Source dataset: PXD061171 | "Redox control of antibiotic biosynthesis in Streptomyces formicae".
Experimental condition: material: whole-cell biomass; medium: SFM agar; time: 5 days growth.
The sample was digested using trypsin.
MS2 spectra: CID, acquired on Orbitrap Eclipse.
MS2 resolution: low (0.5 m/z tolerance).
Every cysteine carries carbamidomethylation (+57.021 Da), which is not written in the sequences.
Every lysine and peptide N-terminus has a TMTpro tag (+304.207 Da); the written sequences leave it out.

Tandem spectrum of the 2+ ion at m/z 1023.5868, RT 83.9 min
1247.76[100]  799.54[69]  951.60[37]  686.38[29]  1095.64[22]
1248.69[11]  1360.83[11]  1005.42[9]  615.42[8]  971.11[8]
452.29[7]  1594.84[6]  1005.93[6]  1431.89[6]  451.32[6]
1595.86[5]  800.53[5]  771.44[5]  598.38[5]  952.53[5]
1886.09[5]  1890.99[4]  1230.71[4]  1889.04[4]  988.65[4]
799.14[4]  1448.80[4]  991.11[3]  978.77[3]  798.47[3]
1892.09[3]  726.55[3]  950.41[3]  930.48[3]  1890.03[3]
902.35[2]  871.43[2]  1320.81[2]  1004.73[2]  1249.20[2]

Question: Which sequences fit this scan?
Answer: FYALPQAPQQFK
Estimated confidence: 99%

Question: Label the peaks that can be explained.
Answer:
  451.32 y_1
  452.29 b_1
  598.38 y_2
  615.42 b_2
  686.38 b_3
  726.55 y_3
  771.44 a_4
  799.54 b_4
  800.53 b_4 M+1
  951.60 y_5
  952.53 y_5 M+1
  1095.64 b_7
  1230.71 y_8-NH3
  1247.76 y_8
  1248.69 y_8 M+1
  1320.81 b_9
  1360.83 y_9
  1431.89 y_10
  1448.80 b_10
  1594.84 y_11
  1595.86 b_11

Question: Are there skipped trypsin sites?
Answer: It has none.

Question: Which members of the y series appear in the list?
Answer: y1, y2, y3, y5, y8, y9, y10 and y11.

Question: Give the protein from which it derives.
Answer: Aspartate--tRNA ligase (aspS, A0ABY3WCB5), residues 191 to 202.

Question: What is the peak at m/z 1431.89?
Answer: Peak at m/z 1431.89, assigned y_10: the last 10 residues (ALPQAPQQFK), charge 1+.